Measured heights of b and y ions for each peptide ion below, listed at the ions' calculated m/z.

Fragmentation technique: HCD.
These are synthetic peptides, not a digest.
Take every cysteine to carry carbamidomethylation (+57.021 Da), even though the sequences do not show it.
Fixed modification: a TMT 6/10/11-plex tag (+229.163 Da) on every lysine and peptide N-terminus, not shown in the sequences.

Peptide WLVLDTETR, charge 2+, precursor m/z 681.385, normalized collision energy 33
175.119 | 28 y(1); 276.167 | 88 y(2); 416.250 | 43 b(1); 506.257 | 100 y(4); 529.334 | 36 b(2); 621.284 | 4 y(5);
628.402 | 40 b(3); 734.368 | 16 y(6); 741.486 | 20 b(4); 833.436 | 23 y(7); 856.513 | 98 b(5); 946.520 | 38 y(8);
957.561 | 13 b(6); 1086.603 | 39 b(7)

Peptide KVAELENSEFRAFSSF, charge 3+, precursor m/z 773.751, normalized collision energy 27
166.086 | 27 y(1); 253.118 | 27 y(2); 294.218 | 13 b(1)²⁺; 340.150 | 13 y(3); 343.752 | 20 b(2)²⁺; 379.270 | 40 b(3)²⁺;
443.792 | 87 b(4)²⁺; 500.334 | 53 b(5)²⁺; 564.855 | 93 b(6)²⁺; 621.877 | 47 b(7)²⁺; 665.393 | 27 b(8)²⁺; 714.357 | 7 y(6);
729.914 | 100 b(9)²⁺; 803.448 | 13 b(10)²⁺; 861.425 | 33 y(7); 886.576 | 7 b(4); 990.551 | 20 b(13)²⁺; 1034.067 | 13 b(14)²⁺;
1077.500 | 20 y(9); 1191.543 | 20 y(10); 1320.585 | 13 y(11); 1433.670 | 7 y(12)

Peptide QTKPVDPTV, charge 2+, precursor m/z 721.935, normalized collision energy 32
316.187 | 3 y(3); 358.229 | 2 b(1); 506.831 | 3 b(5)²⁺; 564.345 | 100 b(6)²⁺; 612.871 | 1 b(7)²⁺; 627.335 | 1 y(6);
663.395 | 4 b(8)²⁺; 816.534 | 2 b(3); 1127.682 | 2 b(6)

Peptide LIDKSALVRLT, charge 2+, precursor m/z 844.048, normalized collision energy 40
120.066 | 1 y(1); 233.150 | 4 y(2); 301.205 | 2 y(5)²⁺; 343.254 | 100 b(1); 389.251 | 14 y(3); 456.338 | 34 b(2);
488.319 | 10 y(4); 508.331 | 23 b(5)²⁺; 543.850 | 64 b(6)²⁺; 558.869 | 49 y(8)²⁺; 571.365 | 91 b(3); 600.392 | 59 b(7)²⁺;
601.403 | 12 y(5); 616.382 | 3 y(9)²⁺; 649.926 | 34 b(8)²⁺; 672.440 | 11 y(6); 672.924 | 6 y(10)²⁺; 727.977 | 27 b(9)²⁺;
759.472 | 14 y(7); 784.519 | 3 b(10)²⁺; 1015.655 | 12 b(5); 1086.692 | 11 b(6); 1116.730 | 44 y(8); 1199.776 | 6 b(7);
1231.757 | 11 y(9); 1298.845 | 7 b(8); 1344.841 | 11 y(10)

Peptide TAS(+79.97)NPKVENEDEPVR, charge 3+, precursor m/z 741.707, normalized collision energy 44
175.119 | 100 y(1); 274.187 | 4 y(2); 331.218 | 34 b(1); 371.240 | 88 y(3); 402.255 | 20 b(2); 500.283 | 81 y(4);
615.310 | 11 y(5); 744.352 | 5 y(6); 770.912 | 14 y(11)²⁺; 804.905 | 3 b(10)²⁺; 858.395 | 13 y(7); 987.438 | 11 y(8);
1086.506 | 7 y(9)

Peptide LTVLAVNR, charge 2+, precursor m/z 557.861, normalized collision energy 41
175.119 | 84 y(1); 289.162 | 12 y(2); 343.254 | 45 b(1); 388.230 | 8 y(3); 444.302 | 51 b(2); 459.267 | 17 y(4);
543.370 | 93 b(3); 572.352 | 18 y(5); 656.454 | 100 b(4); 671.420 | 18 y(6); 727.492 | 95 b(5); 772.468 | 50 y(7);
826.560 | 12 b(6)

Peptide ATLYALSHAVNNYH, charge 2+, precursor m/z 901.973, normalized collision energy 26
156.077 | 28 y(1); 301.207 | 6 b(1); 319.140 | 8 y(2); 402.255 | 5 b(2); 433.183 | 8 y(3); 515.339 | 8 b(3);
543.811 | 4 b(8)²⁺; 547.226 | 20 y(4); 579.329 | 17 b(9)²⁺; 628.864 | 17 b(10)²⁺; 646.294 | 12 y(5); 678.402 | 10 b(4);
685.885 | 11 b(11)²⁺; 717.331 | 11 y(6); 742.907 | 49 b(12)²⁺; 749.440 | 11 b(5); 824.438 | 100 b(13)²⁺; 854.390 | 6 y(7);
862.524 | 17 b(6); 941.422 | 7 y(8); 949.556 | 12 b(7); 1054.506 | 3 y(9); 1086.615 | 7 b(8); 1125.544 | 3 y(10);
1157.652 | 13 b(9); 1256.720 | 16 b(10); 1288.607 | 3 y(11); 1370.763 | 5 b(11); 1484.806 | 4 b(12); 1647.869 | 6 b(13)

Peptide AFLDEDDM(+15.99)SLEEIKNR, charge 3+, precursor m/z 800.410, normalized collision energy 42
175.119 | 47 y(1); 289.162 | 11 y(2); 301.207 | 100 b(1); 380.256 | 17 y(4)²⁺; 444.777 | 16 y(5)²⁺; 448.276 | 78 b(2);
509.298 | 8 y(6)²⁺; 561.360 | 37 b(3); 565.840 | 30 y(7)²⁺; 609.356 | 14 y(8)²⁺; 646.420 | 10 y(3); 676.387 | 77 b(4);
759.504 | 13 y(4); 805.429 | 15 b(5); 888.546 | 14 y(5); 920.456 | 23 b(6); 1017.589 | 10 y(6); 1035.483 | 32 b(7);
1130.673 | 7 y(7); 1217.705 | 6 y(8)